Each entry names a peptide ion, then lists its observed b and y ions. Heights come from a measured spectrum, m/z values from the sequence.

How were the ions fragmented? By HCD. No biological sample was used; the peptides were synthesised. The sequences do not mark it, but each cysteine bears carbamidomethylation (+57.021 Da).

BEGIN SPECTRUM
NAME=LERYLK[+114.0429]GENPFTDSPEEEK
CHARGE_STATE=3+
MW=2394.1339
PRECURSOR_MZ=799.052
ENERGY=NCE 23
147.113, 8% [y(1)] / 276.155, 8% [y(2)]
459.264, 8% [b(6)²⁺] / 552.296, 22% [b(8)²⁺]
589.764, 100% [y(10)²⁺] / 609.317, 57% [b(9)²⁺]
631.293, 21% [y(5)] / 646.786, 24% [y(11)²⁺]
657.844, 20% [b(10)²⁺] / 675.382, 25% [b(5)]
718.325, 36% [y(6)] / 731.378, 46% [b(11)²⁺]
739.818, 8% [y(13)²⁺] / 781.902, 24% [b(12)²⁺]
833.352, 31% [y(7)] / 839.415, 15% [b(13)²⁺]
860.887, 11% [y(14)²⁺] / 882.931, 10% [b(14)²⁺]
917.520, 17% [b(6)] / 934.400, 73% [y(8)]
1081.468, 19% [y(9)] / 1103.584, 23% [b(8)]
1125.021, 6% [b(18)²⁺] / 1178.521, 71% [y(10)]
1217.627, 54% [b(9)] / 1292.564, 10% [y(11)]
END SPECTRUM

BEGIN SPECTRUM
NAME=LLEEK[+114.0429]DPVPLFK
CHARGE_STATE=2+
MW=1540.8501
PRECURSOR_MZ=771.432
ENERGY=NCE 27
147.113, 7% [y(1)] / 227.175, 19% [b(2)]
294.181, 16% [y(2)] / 356.218, 9% [b(3)]
407.265, 4% [y(3)] / 485.261, 6% [b(4)]
504.318, 100% [y(4)] / 529.306, 5% [y(8)²⁺]
568.303, 1% [b(9)²⁺] / 593.827, 8% [y(9)²⁺]
603.386, 2% [y(5)] / 658.348, 23% [y(10)²⁺]
698.380, 1% [b(11)²⁺] / 700.439, 47% [y(6)]
714.890, 20% [y(11)²⁺] / 727.398, 13% [b(5)]
815.466, 29% [y(7)] / 842.425, 21% [b(6)]
939.478, 1% [b(7)] / 1038.547, 35% [b(8)]
1057.604, 17% [y(8)] / 1135.599, 1% [b(9)]
1186.647, 17% [y(9)] / 1248.683, 5% [b(10)]
1315.689, 21% [y(10)] / 1395.752, 5% [b(11)]
1428.773, 1% [y(11)]
END SPECTRUM

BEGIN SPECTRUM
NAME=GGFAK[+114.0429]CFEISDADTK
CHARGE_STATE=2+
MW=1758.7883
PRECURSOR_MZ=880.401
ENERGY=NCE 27
147.113, 8% [y(1)] / 248.160, 33% [y(2)]
262.119, 21% [b(3)] / 333.156, 13% [b(4)]
363.187, 9% [y(3)] / 434.225, 18% [y(4)]
549.251, 12% [y(5)] / 575.294, 40% [b(5)]
606.279, 6% [b(10)²⁺] / 636.284, 47% [y(6)]
714.327, 44% [y(11)²⁺] / 735.324, 18% [b(6)]
749.368, 28% [y(7)] / 749.846, 26% [y(12)²⁺]
823.380, 47% [y(13)²⁺] / 851.891, 13% [y(14)²⁺]
878.410, 28% [y(8)] / 882.393, 13% [b(7)]
1011.435, 12% [b(8)] / 1025.479, 41% [y(9)]
1124.519, 21% [b(9)] / 1185.509, 100% [y(10)]
1211.551, 3% [b(10)] / 1397.615, 3% [b(12)]
1427.647, 22% [y(11)] / 1498.684, 5% [y(12)]
1512.642, 7% [b(13)]
END SPECTRUM

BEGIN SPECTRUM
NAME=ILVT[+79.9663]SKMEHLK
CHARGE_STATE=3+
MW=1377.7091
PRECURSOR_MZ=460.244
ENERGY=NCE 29
147.113, 46% [y(1)] / 227.175, 47% [b(2)]
260.197, 31% [y(2)] / 393.221, 7% [y(6)²⁺]
397.256, 15% [y(3)] / 436.737, 18% [y(7)²⁺]
526.298, 11% [y(4)] / 527.244, 7% [y(8)²⁺]
560.267, 5% [b(9)²⁺] / 576.778, 15% [y(9)²⁺]
633.320, 100% [y(10)²⁺] / 657.339, 47% [y(5)]
785.434, 13% [y(6)] / 872.466, 28% [y(7)]
1053.480, 4% [y(8)]
END SPECTRUM

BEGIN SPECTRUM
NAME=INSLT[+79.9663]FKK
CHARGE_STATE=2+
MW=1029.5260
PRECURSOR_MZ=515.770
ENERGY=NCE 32
147.113, 40% [y(1)] / 228.134, 98% [b(2)]
275.208, 30% [y(2)] / 315.166, 25% [b(3)]
422.276, 38% [y(3)] / 459.228, 10% [y(7)²⁺]
603.290, 7% [y(4)] / 716.374, 5% [y(5)]
803.406, 96% [y(6)] / 917.449, 100% [y(7)]
END SPECTRUM

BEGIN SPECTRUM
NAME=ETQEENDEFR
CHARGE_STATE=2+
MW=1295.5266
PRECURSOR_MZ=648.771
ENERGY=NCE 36
175.119, 78% [y(1)] / 322.187, 85% [y(2)]
451.230, 61% [y(3)] / 566.257, 40% [y(4)]
680.300, 73% [y(5)] / 809.342, 92% [y(6)]
938.385, 100% [y(7)] / 1066.444, 25% [y(8)]
END SPECTRUM

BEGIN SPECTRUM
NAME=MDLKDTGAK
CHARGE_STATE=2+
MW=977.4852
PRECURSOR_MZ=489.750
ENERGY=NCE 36
147.113, 96% [y(1)] / 218.150, 33% [y(2)]
247.075, 69% [b(2)] / 275.171, 26% [y(3)]
310.174, 10% [y(6)²⁺] / 360.159, 11% [b(3)]
366.716, 15% [y(7)²⁺] / 376.219, 69% [y(4)]
491.246, 100% [y(5)] / 619.341, 78% [y(6)]
732.425, 42% [y(7)] / 847.452, 45% [y(8)]
END SPECTRUM

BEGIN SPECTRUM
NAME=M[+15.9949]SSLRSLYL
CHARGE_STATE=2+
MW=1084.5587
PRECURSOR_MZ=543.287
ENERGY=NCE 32
132.102, 52% [y(1)] / 235.075, 23% [b(2)]
295.165, 52% [y(2)] / 322.107, 3% [b(3)]
339.666, 18% [b(6)²⁺] / 396.208, 7% [b(7)²⁺]
591.292, 6% [b(5)] / 651.382, 16% [y(5)]
678.324, 25% [b(6)] / 764.466, 24% [y(6)]
791.408, 100% [b(7)] / 851.499, 58% [y(7)]
938.531, 36% [y(8)] / 954.471, 34% [b(8)]
END SPECTRUM

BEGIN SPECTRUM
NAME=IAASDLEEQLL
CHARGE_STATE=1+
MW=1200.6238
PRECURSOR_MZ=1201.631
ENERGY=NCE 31
185.128, 15% [b(2)] / 256.166, 24% [b(3)]
458.225, 100% [b(5)] / 571.309, 41% [b(6)]
700.351, 46% [b(7)] / 829.394, 47% [b(8)]
957.452, 66% [b(9)] / 1070.536, 23% [b(10)]
END SPECTRUM

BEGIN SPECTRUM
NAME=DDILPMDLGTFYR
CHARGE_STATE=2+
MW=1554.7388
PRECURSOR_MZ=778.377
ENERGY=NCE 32
175.119, 4% [y(1)] / 231.061, 11% [b(2)]
338.182, 1% [y(2)] / 344.145, 31% [b(3)]
457.229, 3% [b(4)] / 485.251, 2% [y(3)]
550.266, 14% [y(9)²⁺] / 586.298, 2% [y(4)]
606.808, 2% [y(10)²⁺] / 643.320, 9% [y(5)]
756.404, 19% [y(6)] / 871.431, 13% [y(7)]
1002.471, 9% [y(8)] / 1099.524, 100% [y(9)]
1212.608, 8% [y(10)]
END SPECTRUM

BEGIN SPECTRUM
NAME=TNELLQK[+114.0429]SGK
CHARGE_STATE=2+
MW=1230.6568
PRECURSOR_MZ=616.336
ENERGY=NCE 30
147.113, 6% [y(1)] / 204.134, 14% [y(2)]
216.098, 69% [b(2)] / 291.166, 32% [y(3)]
345.140, 80% [b(3)] / 387.727, 2% [y(6)²⁺]
444.269, 2% [y(7)²⁺] / 458.225, 32% [b(4)]
508.790, 5% [y(8)²⁺] / 533.304, 42% [y(4)]
565.812, 9% [y(9)²⁺] / 571.309, 12% [b(5)]
661.363, 57% [y(5)] / 699.367, 3% [b(6)]
774.447, 100% [y(6)] / 887.531, 56% [y(7)]
941.505, 4% [b(7)] / 1016.573, 44% [y(8)]
1028.537, 2% [b(8)] / 1130.616, 2% [y(9)]
END SPECTRUM

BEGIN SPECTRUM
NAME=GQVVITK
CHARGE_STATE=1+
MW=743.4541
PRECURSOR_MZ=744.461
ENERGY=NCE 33
147.113, 7% [y(1)] / 186.087, 51% [b(2)]
248.160, 23% [y(2)] / 285.156, 100% [b(3)]
361.245, 26% [y(3)] / 384.224, 49% [b(4)]
460.313, 15% [y(4)] / 497.308, 10% [b(5)]
559.381, 6% [y(5)] / 598.356, 4% [b(6)]
END SPECTRUM

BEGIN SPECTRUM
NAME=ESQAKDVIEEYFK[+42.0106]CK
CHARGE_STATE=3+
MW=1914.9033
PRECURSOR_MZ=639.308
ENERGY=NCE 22
147.113, 8% [y(1)] / 217.082, 4% [b(2)]
307.143, 24% [y(2)] / 312.662, 12% [y(4)²⁺]
345.140, 1% [b(3)] / 379.688, 7% [b(7)²⁺]
394.194, 36% [y(5)²⁺] / 416.178, 3% [b(4)]
436.230, 10% [b(8)²⁺] / 458.715, 15% [y(6)²⁺]
477.249, 48% [y(3)] / 500.751, 22% [b(9)²⁺]
523.237, 27% [y(7)²⁺] / 565.272, 30% [b(10)²⁺]
579.779, 13% [y(8)²⁺] / 624.317, 100% [y(4)]
646.804, 12% [b(11)²⁺] / 659.299, 4% [b(6)]
720.338, 2% [b(12)²⁺] / 750.874, 9% [y(11)²⁺]
758.368, 48% [b(7)] / 786.392, 23% [y(12)²⁺]
787.381, 88% [y(5)] / 805.391, 4% [b(13)²⁺]
850.422, 18% [y(13)²⁺] / 871.452, 32% [b(8)]
885.406, 4% [b(14)²⁺] / 893.938, 4% [y(14)²⁺]
916.423, 67% [y(6)] / 1000.495, 15% [b(9)]
1045.466, 67% [y(7)] / 1129.537, 22% [b(10)]
1158.550, 3% [y(8)] / 1292.600, 4% [b(11)]
1439.669, 1% [b(12)]
END SPECTRUM

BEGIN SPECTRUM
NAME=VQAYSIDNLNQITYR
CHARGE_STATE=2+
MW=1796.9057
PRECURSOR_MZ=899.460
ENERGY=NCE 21
175.119, 16% [y(1)] / 228.134, 74% [b(2)]
299.171, 79% [b(3)] / 338.182, 32% [y(2)]
439.230, 89% [y(3)] / 462.235, 37% [b(4)]
549.267, 16% [b(5)] / 552.314, 37% [y(4)]
662.351, 26% [b(6)] / 680.373, 21% [y(5)]
750.378, 16% [y(12)²⁺] / 777.378, 26% [b(7)]
785.897, 47% [y(13)²⁺] / 794.416, 63% [y(6)]
849.926, 16% [y(14)²⁺] / 907.500, 26% [y(7)]
1004.505, 21% [b(9)] / 1021.543, 37% [y(8)]
1118.548, 11% [b(10)] / 1136.569, 100% [y(9)]
1246.606, 16% [b(11)] / 1249.654, 42% [y(10)]
1336.686, 89% [y(11)] / 1359.690, 26% [b(12)]
1460.738, 5% [b(13)] / 1499.749, 42% [y(12)]
1570.786, 58% [y(13)]
END SPECTRUM